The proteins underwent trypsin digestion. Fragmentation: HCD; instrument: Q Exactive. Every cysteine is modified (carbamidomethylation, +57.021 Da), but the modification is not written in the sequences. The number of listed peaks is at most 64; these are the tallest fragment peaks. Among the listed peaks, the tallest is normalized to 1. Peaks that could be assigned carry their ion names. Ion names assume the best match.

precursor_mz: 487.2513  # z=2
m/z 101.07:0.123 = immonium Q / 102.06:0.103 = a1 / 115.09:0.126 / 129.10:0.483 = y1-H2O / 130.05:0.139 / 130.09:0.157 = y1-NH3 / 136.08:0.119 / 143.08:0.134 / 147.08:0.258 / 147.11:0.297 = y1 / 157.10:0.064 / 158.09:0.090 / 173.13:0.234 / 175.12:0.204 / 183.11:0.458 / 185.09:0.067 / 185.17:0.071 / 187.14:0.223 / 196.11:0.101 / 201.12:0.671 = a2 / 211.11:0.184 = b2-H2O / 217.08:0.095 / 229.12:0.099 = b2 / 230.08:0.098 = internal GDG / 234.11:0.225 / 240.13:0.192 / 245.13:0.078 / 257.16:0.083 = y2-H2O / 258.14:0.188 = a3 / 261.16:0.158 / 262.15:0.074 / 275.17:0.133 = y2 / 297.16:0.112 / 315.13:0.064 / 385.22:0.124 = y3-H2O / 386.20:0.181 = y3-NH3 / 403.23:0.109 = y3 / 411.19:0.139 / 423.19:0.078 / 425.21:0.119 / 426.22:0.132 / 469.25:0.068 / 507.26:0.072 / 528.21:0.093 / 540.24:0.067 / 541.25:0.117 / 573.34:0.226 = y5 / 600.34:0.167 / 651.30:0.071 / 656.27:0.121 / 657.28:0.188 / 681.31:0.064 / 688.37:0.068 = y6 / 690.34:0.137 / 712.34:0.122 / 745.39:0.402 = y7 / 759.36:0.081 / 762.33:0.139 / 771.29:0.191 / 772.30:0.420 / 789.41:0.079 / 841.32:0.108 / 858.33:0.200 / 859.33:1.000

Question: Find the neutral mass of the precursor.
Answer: The neutral mass is 972.488 Da, from (m/z − 1.00728) × 2.

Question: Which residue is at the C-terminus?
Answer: Lysine, written K.

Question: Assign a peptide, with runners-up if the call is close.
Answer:
* EVGDGIQQK, 99%

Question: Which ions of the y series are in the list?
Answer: y1, y2, y3, y5, y6 and y7.